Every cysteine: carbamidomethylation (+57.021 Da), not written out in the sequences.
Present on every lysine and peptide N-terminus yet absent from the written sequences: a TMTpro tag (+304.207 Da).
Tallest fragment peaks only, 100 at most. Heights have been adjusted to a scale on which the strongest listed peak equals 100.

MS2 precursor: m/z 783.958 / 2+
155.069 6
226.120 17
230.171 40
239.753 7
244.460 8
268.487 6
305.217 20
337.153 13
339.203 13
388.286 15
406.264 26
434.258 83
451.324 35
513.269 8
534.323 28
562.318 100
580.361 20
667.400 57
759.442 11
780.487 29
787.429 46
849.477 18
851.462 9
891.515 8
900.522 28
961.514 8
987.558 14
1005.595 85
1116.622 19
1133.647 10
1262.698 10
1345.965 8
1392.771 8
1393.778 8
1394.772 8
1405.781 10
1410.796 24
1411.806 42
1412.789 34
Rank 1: EQPQLSEK
Chance of being right: 99%
Modifications: only the fixed ones
Elemental formula: C56[13C]14H117N13[15N]4O22
Monoisotopic mass: 1565.8910 Da
Explained intensity: 68%
Taxon: Mus musculus
Measured neutral mass: 1565.901 Da
Fragment matches: {"451.324": "y1", "580.361": "y2", "667.400": "y3", "780.487": "y4", "1005.595": "y6", "1133.647": "y7", "434.258": "b1", "562.318": "b2", "787.429": "b4", "900.522": "b5", "987.558": "b6", "891.515": "y5-NH3", "1116.622": "y7-NH3", "406.264": "a1", "534.323": "a2", "226.120": "int QP", "339.203": "int PQL", "305.217": "cleaved tag"}

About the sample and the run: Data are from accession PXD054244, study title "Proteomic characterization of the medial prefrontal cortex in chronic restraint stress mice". Organism(s): Mus musculus. Conditions of this sample: material: medial prefrontal cortex. The protease here was trypsin. The experiment used Orbitrap Fusion Lumos as its mass spectrometer.